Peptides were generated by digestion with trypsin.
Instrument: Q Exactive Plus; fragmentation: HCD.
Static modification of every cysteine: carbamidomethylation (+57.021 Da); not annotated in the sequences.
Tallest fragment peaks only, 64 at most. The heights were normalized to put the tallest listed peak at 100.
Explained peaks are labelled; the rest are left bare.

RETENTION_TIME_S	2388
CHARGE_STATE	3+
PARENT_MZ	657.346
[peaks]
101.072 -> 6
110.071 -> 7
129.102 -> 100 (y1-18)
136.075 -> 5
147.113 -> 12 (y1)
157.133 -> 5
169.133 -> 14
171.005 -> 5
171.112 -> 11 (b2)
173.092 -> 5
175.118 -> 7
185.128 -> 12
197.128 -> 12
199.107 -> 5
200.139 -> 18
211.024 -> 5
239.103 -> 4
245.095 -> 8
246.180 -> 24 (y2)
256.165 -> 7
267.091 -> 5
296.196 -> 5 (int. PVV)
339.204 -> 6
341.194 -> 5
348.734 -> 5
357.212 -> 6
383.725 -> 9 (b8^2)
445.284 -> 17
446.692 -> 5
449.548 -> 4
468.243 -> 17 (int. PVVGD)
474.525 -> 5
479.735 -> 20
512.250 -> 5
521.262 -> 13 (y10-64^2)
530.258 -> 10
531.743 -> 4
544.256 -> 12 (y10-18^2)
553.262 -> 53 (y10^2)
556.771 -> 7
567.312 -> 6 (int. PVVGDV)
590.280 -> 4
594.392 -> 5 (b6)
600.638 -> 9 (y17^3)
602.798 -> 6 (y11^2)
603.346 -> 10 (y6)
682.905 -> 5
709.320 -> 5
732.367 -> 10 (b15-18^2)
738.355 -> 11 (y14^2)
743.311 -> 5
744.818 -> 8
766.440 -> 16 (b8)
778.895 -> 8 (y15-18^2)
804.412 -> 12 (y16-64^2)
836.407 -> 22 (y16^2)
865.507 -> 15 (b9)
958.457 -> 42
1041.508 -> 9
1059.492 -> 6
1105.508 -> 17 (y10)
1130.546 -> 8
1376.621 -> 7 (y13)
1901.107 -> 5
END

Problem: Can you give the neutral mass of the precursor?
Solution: 1969.016 Da, obtained as 3 × (m/z − 1.00728).

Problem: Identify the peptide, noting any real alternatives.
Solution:
1. VAKPVVGDVPM(ox)EEGGKDVK: 99%
Probable second peptide in the scan: LAATPEYIDHGK, 2+, precursor 657.84. Ions: b2 185.128, b3 256.165, y3 341.194, b4 357.212, y8 958.457, y10 1130.546